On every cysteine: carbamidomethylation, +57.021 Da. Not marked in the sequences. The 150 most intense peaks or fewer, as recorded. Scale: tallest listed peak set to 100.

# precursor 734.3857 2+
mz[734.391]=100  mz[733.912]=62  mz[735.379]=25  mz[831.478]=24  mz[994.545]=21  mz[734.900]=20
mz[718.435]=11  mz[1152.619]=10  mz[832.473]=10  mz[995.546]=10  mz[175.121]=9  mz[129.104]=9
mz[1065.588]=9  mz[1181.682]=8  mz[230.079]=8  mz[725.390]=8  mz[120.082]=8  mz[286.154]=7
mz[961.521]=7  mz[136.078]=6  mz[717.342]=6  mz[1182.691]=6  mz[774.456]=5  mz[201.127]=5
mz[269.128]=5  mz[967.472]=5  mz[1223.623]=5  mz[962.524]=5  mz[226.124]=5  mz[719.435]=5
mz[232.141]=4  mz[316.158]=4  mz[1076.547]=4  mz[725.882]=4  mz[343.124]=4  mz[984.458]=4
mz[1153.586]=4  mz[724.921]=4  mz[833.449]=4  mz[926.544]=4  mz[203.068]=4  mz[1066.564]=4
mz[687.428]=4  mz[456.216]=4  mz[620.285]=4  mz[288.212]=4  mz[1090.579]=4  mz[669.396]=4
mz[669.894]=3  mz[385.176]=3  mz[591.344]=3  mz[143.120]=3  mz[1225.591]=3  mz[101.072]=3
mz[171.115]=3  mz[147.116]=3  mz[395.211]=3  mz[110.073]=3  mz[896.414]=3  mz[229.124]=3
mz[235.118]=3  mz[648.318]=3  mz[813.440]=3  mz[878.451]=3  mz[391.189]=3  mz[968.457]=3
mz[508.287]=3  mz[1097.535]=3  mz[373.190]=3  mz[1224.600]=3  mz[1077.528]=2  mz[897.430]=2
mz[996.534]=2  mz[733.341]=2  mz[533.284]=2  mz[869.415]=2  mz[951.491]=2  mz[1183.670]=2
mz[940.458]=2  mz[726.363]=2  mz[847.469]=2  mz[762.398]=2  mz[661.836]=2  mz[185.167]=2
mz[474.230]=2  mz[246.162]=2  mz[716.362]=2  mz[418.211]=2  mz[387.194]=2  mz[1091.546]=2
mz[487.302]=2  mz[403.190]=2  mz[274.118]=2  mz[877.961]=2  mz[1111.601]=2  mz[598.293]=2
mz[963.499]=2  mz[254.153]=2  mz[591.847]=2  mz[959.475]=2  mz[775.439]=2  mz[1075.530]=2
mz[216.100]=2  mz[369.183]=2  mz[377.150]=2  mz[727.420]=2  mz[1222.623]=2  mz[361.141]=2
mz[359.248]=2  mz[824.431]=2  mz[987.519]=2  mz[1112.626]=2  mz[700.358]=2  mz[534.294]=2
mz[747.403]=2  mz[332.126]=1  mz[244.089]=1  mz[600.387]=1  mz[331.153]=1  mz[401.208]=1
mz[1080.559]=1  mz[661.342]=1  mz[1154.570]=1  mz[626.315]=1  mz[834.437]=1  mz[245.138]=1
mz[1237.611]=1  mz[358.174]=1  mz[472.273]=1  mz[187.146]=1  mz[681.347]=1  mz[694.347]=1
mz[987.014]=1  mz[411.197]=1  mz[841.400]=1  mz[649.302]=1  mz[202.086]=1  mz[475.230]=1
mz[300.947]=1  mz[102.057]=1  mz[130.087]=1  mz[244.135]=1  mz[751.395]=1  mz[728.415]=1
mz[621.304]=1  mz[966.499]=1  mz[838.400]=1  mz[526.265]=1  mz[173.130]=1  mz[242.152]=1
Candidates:
- SDLSAYGSSIQALR (0.99)
Molecular formula: C62H102N18O23
Precursor mass error: +13.8 ppm
Bond coverage: 12 of 13
From protein: Spectrin alpha chain, non-erythrocytic 1 (SPTAN1, Q13813)
Observed mass: 1466.757 Da
Cleavage: one end was not made by the enzyme
Order taken from the database: S1-D2
Interpreted peaks: 101.072 imm Q, 136.078 imm Y, 175.121 y1, 203.068 b2, 288.212 y2, 316.158 b3, 359.248 y3, 385.176 b4-H2O, 387.194 internal DLSA, 403.190 b4, 456.216 b5-H2O, 474.230 b5, 475.230 b5 13C, 487.302 y4, 533.284 y10(2+), 600.387 y5, 669.396 y6-H2O, 687.428 y6, 725.390 prec-H2O(2+), 725.882 prec-NH3(2+), 774.456 y7, 831.478 y8, 994.545 y9, 995.546 y9 13C, 1065.588 y10, 1152.619 y11

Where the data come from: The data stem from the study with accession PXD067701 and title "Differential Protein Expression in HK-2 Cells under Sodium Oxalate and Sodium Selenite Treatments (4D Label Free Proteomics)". Sample: Homo sapiens. Digest: trypsin. Precursors were fragmented using HCD; instrument: Q Exactive.